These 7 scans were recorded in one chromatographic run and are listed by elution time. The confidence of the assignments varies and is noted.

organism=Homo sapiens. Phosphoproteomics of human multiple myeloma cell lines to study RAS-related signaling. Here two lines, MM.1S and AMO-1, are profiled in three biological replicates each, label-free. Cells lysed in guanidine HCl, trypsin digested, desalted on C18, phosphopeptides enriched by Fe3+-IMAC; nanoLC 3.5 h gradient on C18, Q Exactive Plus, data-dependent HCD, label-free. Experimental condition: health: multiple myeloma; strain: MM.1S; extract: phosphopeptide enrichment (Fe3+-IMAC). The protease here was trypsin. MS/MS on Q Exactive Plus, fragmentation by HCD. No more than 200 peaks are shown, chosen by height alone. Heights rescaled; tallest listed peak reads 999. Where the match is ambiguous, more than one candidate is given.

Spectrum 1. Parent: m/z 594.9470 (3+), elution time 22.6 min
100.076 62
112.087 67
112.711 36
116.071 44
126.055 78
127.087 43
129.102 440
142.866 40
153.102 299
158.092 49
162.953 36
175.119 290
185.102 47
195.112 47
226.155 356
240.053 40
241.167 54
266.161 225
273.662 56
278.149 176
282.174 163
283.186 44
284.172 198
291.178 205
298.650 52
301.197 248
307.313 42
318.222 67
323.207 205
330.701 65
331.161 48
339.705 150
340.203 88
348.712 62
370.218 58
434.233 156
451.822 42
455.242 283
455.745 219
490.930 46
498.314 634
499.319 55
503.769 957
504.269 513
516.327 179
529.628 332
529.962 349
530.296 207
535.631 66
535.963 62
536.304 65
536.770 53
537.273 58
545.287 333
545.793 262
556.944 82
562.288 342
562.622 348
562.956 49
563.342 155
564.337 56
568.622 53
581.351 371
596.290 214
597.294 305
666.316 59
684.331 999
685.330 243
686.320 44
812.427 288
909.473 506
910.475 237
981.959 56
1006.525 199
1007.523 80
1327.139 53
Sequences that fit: no reliable match

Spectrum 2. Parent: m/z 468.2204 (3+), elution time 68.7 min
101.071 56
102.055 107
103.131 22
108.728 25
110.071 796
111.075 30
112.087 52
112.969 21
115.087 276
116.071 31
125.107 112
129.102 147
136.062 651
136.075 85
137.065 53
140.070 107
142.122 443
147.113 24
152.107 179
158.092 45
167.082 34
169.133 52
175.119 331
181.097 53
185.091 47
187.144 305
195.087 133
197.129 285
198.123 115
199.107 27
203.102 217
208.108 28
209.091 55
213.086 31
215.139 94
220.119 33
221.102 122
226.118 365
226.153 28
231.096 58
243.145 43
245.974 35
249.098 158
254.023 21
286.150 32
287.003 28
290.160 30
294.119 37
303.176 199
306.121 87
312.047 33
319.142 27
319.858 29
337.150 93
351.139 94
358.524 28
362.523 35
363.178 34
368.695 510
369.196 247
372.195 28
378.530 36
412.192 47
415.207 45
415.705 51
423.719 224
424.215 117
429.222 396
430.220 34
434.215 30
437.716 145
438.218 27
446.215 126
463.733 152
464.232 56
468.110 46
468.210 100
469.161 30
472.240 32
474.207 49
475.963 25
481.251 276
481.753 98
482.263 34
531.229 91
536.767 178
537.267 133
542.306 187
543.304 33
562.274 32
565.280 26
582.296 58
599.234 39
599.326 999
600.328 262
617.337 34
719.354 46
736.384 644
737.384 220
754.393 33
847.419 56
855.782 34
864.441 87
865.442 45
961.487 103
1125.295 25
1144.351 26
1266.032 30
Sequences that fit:
* LTEPQHGLGS(ph)QR (90%)
Annotated peaks:
mz,ion
599.326,y6-H3PO4
110.071,immonium H
736.384,y7-H3PO4
368.695,y7-H3PO4++
429.222,y4-H3PO4
226.118,internal PQ
175.119,y1
187.144,a2
197.129,b2-H2O
481.251,y9-H3PO4++
600.328,y6-H3PO4 iso1
369.196,y7-H3PO4++ iso1
737.384,y7-H3PO4 iso1
203.102,internal TE-CO
303.176,y2
542.306,y5-H3PO4
195.087,internal HG
198.123,internal PQ-CO
102.055,immonium E
961.487,y9-H3PO4
481.753,y9-H3PO4++ iso1
215.139,b2
864.441,y8-H3PO4
231.096,internal TE
101.071,immonium Q
112.087,immonium R-NH3
158.092,y1-NH3
865.442,y8-H3PO4 iso1
430.220,b8-NH3++
363.178,internal PQH
286.150,y2-NH3
213.086,internal TE-H2O
111.075,immonium H iso1
372.195,y3-H3PO4

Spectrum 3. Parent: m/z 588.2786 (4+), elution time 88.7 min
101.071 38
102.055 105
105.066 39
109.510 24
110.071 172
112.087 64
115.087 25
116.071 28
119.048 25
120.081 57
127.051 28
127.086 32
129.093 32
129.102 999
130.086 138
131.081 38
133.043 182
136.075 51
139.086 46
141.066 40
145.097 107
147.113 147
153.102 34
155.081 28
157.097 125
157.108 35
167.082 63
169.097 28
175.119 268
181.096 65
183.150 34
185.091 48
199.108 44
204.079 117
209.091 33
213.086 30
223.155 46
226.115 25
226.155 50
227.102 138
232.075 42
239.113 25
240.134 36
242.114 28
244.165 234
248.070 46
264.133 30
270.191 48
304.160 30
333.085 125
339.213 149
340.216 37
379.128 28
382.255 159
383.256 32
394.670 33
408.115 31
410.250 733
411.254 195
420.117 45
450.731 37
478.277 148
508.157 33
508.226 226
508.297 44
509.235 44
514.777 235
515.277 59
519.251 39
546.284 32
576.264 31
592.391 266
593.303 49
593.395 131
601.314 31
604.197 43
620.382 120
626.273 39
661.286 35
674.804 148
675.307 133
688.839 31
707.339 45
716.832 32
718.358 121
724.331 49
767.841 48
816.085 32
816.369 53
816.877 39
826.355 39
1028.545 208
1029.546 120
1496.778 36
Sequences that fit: not identified

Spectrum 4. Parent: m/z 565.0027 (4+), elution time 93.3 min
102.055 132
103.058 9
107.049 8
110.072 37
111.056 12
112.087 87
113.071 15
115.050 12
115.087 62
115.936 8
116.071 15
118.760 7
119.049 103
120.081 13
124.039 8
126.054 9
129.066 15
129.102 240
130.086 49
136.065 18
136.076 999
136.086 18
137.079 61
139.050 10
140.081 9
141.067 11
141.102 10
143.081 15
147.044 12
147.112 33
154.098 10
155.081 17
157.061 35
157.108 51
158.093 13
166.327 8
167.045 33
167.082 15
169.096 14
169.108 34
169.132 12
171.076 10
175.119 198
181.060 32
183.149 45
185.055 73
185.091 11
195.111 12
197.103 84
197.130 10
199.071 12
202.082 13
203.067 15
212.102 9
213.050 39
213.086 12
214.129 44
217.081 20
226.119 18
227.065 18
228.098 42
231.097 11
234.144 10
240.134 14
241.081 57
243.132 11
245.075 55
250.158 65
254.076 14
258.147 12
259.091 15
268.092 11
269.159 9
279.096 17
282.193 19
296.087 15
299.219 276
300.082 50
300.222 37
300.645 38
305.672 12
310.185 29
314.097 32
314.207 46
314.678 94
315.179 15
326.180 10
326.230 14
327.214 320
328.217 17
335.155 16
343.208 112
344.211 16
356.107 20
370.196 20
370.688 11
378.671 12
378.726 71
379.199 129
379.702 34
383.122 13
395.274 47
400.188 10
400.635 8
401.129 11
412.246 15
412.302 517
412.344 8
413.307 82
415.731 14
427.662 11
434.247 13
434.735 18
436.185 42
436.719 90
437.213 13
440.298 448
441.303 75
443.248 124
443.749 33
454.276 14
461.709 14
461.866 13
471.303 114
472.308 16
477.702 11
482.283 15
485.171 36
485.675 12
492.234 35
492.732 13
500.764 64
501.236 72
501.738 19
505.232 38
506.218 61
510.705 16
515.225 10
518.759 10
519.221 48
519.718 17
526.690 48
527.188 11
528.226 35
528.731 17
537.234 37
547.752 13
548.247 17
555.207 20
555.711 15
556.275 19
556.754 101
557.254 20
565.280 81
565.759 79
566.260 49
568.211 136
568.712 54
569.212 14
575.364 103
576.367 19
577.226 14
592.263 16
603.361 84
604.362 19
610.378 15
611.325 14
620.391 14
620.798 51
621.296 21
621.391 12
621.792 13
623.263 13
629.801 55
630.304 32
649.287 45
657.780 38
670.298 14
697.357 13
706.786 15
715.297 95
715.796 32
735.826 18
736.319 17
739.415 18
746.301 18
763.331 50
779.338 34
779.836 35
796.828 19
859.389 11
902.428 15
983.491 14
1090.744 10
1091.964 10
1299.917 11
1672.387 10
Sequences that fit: none found

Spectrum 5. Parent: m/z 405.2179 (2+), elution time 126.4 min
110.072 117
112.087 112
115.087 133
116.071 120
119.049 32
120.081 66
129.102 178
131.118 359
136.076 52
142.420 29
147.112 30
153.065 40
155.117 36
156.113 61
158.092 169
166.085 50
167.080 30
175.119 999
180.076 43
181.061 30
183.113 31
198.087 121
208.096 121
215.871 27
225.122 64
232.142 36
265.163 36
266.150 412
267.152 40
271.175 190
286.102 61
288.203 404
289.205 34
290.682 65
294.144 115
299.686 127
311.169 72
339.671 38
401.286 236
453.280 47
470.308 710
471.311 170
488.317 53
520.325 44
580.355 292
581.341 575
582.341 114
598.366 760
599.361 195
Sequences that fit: no confident match

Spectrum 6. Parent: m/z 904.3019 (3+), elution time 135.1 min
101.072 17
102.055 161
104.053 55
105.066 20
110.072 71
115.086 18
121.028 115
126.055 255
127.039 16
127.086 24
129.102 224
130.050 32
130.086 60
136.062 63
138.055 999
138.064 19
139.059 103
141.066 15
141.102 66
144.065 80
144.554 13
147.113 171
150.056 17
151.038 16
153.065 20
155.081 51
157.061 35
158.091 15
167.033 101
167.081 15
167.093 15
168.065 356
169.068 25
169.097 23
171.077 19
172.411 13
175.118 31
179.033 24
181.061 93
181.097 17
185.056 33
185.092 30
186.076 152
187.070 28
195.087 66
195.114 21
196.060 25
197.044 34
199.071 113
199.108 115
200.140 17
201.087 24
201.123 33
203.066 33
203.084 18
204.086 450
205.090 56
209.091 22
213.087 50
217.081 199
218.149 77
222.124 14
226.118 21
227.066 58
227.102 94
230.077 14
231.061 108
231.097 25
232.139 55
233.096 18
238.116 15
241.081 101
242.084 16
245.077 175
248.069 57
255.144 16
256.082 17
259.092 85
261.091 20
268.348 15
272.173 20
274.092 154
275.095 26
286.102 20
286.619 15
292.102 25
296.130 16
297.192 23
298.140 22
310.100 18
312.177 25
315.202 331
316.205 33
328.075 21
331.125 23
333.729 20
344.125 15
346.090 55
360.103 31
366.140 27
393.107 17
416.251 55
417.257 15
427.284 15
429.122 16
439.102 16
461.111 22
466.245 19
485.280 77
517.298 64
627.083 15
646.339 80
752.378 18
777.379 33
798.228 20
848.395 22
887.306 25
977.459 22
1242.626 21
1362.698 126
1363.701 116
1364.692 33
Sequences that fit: no peptide assigned

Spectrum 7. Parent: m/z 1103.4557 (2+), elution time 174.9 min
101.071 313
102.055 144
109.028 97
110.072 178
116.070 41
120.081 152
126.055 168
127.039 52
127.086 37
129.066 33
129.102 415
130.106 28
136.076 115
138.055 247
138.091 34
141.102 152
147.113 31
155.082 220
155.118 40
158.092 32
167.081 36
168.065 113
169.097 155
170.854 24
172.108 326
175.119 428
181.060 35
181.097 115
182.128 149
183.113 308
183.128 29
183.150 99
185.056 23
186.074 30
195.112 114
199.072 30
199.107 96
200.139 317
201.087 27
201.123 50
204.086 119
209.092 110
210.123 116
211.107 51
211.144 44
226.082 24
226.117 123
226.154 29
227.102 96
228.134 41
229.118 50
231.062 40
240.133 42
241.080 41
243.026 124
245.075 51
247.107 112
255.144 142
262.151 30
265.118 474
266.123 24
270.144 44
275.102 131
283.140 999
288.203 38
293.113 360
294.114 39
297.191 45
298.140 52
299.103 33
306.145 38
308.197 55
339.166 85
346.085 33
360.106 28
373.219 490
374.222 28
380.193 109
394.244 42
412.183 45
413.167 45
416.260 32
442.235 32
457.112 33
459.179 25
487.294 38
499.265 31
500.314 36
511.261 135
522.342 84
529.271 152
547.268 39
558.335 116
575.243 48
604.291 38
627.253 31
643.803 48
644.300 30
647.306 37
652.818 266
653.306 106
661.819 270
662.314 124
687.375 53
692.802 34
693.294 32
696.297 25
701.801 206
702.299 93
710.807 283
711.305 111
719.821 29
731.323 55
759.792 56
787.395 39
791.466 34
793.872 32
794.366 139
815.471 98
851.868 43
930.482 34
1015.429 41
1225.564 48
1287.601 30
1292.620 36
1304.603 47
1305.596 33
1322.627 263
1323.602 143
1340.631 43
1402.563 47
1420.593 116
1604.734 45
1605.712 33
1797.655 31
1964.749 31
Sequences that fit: none found